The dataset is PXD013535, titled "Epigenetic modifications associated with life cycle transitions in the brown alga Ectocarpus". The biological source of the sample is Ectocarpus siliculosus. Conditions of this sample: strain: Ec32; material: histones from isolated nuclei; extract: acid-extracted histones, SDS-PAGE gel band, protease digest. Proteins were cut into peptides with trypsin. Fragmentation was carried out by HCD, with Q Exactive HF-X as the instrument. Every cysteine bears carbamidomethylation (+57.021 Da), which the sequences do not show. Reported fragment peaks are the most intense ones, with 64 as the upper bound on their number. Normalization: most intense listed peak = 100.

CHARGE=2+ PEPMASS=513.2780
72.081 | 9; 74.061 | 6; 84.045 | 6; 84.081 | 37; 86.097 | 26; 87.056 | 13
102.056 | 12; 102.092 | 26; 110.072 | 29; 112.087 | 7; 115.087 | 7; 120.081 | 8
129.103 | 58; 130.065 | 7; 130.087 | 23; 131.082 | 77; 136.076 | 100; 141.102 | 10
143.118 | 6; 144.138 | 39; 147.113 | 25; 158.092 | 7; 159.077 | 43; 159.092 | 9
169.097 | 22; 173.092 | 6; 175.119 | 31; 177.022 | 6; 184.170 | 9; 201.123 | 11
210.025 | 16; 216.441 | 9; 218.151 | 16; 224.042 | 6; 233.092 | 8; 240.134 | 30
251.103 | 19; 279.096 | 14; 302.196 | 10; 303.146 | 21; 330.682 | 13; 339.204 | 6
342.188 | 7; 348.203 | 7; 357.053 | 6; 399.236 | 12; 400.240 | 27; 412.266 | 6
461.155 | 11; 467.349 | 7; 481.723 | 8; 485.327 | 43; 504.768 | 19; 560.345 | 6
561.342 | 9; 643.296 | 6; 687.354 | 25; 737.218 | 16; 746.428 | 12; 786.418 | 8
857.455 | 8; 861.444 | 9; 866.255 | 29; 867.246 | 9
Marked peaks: 175.12 [y1], 687.35 [y9], 786.42 [y10], 857.46 [y11], 169.10 [b2], 240.13 [b3], 339.20 [b4], 158.09 [y1-NH3], 141.10 [a2], 504.77 [precursor-NH3(2+)], 72.08 [immonium V], 86.10 [immonium L/I], 112.09 [immonium R-NH3]
Proposed sequence: PAAVGGGGGGGLR (likely, 65%)